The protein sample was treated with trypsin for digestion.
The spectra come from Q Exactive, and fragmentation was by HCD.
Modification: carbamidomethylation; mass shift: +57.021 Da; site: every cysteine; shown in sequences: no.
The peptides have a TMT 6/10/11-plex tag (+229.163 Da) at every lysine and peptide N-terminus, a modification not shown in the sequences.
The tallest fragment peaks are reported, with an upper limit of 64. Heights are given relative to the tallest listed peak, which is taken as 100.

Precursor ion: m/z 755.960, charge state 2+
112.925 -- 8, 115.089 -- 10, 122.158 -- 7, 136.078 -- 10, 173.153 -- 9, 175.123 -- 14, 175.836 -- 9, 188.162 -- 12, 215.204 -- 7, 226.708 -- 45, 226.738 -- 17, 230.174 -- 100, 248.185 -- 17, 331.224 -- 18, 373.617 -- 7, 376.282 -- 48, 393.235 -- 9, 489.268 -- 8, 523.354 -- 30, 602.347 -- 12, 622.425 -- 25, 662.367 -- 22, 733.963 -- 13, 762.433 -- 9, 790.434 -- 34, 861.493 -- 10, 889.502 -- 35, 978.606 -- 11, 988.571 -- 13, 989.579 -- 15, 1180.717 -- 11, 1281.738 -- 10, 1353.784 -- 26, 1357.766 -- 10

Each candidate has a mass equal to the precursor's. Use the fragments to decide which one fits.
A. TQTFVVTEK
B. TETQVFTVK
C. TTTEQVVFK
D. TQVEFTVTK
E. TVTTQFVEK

Candidate C.

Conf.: 0.99
Interpreted peaks: 230.174 tag ion; 331.224 b1; 376.282 y1; 523.354 y2; 622.425 y3; 662.367 b4; 762.433 a5; 790.434 b5; 861.493 a6; 889.502 b6; 978.606 y6; 988.571 b7; 989.579 b7 13C; 1180.717 y8